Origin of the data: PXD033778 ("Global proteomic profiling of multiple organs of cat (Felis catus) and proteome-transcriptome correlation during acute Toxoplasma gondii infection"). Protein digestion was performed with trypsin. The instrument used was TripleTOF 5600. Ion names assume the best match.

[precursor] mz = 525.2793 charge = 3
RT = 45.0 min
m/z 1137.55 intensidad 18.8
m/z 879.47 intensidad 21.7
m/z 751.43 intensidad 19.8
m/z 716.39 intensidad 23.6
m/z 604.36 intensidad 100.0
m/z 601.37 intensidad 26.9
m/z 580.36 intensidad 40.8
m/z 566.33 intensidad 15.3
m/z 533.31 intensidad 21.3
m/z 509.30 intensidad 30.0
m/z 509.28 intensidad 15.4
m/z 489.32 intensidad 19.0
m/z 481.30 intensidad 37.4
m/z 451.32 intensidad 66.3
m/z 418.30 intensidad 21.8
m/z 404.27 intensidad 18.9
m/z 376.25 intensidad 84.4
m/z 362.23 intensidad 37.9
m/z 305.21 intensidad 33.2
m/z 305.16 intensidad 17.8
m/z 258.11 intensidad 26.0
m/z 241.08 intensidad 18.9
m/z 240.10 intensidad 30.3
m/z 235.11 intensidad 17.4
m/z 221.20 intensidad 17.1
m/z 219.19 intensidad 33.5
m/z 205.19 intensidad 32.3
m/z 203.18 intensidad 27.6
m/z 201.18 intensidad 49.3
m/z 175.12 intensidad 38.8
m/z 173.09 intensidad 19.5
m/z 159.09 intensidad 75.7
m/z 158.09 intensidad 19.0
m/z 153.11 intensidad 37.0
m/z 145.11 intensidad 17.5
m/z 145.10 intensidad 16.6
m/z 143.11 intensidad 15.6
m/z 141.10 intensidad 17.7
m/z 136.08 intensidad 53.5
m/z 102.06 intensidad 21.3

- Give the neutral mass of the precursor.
  1572.816 Da, the result of (m/z minus 1.00728) times 3.

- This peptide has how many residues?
  Residue count: 10.

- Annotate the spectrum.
  immonium Y 136.08 | y1-NH3 158.09 | immonium W 159.09 | y1 175.12 | whole tag 305.21 | b1 362.23 | a2 481.30 | b2 509.30 | y5 601.37 | y6 716.39 | y7 879.47

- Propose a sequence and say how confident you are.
  [+304.2054]-GFWYDAEILR
Probability: 99%